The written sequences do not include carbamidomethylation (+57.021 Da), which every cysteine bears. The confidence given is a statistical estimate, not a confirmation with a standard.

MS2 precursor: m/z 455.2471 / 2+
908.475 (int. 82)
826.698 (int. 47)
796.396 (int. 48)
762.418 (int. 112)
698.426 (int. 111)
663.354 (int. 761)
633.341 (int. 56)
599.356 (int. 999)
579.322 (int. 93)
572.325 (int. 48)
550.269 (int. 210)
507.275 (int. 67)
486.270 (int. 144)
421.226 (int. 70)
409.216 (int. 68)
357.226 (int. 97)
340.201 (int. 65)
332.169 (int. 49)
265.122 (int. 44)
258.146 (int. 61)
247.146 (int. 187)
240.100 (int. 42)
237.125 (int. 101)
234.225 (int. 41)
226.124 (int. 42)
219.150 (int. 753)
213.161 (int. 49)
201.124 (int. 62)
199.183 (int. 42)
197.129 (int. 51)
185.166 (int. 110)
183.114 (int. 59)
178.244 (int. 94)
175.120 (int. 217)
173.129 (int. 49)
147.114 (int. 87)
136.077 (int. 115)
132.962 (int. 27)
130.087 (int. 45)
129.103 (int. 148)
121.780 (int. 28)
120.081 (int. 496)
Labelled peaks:
120.081  immonium F
175.120  y1
185.166  internal-VL-CO
213.161  internal-VL
219.150  a2
247.146  b2
357.226  y3-CH4SO
421.226  y3
486.270  y4-CH4SO
550.269  y4
599.356  y5-CH4SO
663.354  y5
698.426  y6-CH4SO
762.418  y6
Putative peptide: FVLEM[Oxidation]VR
How sure: high, 99%
PTMs: oxidation on M5
Formula: C41H68N10O11S
Error: +0.7 ppm
Intensity explained: 71%
Species: Caenorhabditis elegans
Residues the ladder does not order: M5-V6

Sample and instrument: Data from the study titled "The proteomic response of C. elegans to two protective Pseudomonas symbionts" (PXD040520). Species sampled: Caenorhabditis elegans. Recorded for this sample: material: whole body; genotype: wild type; treatment: Pseudomonas lurida MYb11; time: 12 h post L4 (young adult); medium: peptone-free medium plates. The protease here was trypsin. Peptides were fragmented with HCD and the spectra were recorded on Orbitrap Fusion Lumos.